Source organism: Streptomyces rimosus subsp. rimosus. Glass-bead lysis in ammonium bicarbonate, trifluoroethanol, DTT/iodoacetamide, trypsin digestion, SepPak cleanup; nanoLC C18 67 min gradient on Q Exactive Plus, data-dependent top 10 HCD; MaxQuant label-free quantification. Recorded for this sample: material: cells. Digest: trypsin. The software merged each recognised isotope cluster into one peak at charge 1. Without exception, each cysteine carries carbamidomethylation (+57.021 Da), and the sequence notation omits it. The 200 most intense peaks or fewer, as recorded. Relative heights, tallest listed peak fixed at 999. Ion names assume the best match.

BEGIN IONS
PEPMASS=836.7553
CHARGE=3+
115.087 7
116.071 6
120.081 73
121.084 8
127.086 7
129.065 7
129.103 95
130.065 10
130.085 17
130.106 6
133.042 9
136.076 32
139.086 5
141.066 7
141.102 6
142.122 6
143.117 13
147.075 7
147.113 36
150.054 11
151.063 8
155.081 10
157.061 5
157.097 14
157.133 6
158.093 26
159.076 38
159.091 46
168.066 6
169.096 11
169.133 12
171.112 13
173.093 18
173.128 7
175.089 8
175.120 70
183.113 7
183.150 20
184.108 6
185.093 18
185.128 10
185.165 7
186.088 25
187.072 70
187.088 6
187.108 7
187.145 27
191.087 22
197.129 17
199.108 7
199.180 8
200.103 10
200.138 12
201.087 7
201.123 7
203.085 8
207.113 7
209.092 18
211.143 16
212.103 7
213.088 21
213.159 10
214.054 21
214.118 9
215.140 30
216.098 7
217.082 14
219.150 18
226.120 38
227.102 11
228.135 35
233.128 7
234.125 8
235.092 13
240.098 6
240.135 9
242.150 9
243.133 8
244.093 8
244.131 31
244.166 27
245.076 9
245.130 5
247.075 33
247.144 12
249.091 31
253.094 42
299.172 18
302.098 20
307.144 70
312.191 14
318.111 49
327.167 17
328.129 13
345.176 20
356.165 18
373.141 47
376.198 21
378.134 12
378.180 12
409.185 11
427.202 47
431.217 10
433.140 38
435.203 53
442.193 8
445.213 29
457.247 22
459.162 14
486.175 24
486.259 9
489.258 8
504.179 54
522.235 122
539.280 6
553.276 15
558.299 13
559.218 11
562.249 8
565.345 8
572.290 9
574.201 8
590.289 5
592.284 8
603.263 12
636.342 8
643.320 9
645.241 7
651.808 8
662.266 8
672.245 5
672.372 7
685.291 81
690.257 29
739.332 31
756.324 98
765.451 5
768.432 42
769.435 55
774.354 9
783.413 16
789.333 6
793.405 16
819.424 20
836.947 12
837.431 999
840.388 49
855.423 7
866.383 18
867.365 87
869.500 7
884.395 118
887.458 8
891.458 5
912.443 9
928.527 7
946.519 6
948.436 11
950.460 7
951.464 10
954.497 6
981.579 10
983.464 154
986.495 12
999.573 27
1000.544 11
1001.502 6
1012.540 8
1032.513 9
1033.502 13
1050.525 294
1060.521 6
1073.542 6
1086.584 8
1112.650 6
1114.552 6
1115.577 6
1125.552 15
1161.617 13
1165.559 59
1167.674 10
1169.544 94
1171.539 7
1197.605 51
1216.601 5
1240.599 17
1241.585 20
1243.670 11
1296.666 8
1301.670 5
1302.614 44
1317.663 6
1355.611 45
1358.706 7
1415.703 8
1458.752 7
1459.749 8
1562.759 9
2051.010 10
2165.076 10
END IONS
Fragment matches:
175.120	y(1) +R
553.276	y(4) +QYS
840.388	y(7) +TGE
1050.525	y(9) +PI
1165.559	y(10) +D
1302.614	y(11) +H
651.808	y(11)++
1415.703	y(12) +I
1562.759	y(13) +F
855.423	y(14)++ +F
912.443	y(15)++ +N
2051.010	y(17) +NI
244.131	b(2) +DK
345.176	b(3) +T
173.093	b(3)++
1458.752	b(12)
158.093	y(1)-NH3
1032.513	y(9)-H2O
1033.502	y(9)-NH3
1073.542	y(18)-H2O++
226.120	b(2)-H2O
227.102	b(2)-NH3
327.167	b(3)-H2O
312.191	internal-PIT
120.081	immonium F
136.076	immonium Y
121.084	immonium F isotope
1459.749	b(12) isotope
Best candidate: DKTLNINFFIHDPITGEQYSR
Confidence: 90%
Other contenders: nothing close
Modified residues: none
Elemental formula: C113H170N30O35
Monoisotopic mass: 2507.2445 Da
Precursor mass error: -0.2 ppm
Share of listed intensity explained: 17%
Backbone bonds with an ion: 13 of 20
Protein: Glutamine synthetase (glnA3, A0ABY3Z7X3)
Taxon: Streptomyces rimosus
Neutral mass: 2507.244 Da